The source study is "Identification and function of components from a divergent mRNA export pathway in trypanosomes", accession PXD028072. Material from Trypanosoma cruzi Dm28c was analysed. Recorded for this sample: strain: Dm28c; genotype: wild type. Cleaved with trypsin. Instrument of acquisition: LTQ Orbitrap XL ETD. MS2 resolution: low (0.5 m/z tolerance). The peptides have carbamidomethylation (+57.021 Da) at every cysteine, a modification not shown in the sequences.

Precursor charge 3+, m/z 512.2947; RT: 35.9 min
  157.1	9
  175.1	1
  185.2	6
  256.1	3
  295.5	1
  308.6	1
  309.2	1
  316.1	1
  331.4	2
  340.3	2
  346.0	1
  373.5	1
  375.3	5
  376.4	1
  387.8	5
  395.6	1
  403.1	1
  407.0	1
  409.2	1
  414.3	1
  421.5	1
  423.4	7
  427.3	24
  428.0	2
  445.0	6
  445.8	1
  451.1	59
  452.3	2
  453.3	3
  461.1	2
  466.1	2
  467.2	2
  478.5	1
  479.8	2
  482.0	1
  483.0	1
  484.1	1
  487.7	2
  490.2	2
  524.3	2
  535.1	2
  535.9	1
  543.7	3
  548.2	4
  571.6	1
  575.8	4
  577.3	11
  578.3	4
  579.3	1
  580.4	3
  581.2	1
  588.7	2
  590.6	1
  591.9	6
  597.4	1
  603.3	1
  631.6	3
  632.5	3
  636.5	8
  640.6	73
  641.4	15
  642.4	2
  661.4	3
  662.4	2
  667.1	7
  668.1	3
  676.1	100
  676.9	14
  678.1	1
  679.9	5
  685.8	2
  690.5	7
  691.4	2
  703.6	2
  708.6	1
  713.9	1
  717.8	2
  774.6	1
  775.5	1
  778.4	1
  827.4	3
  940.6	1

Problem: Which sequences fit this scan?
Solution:
  AIAPNKLHLSDTVR (near certain)

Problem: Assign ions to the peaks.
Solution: y1-H2O or a2 157.1, b2 185.2, b3 256.1, y3 375.3, y3 M+1 376.4, b8 2+ 423.4, y11 3+ 427.3, y12 3+ 451.1, b9 2+ 479.8, y5 577.3, y10 2+ 591.9, y11 2+ 640.6, y12 2+ 676.1, y7 827.4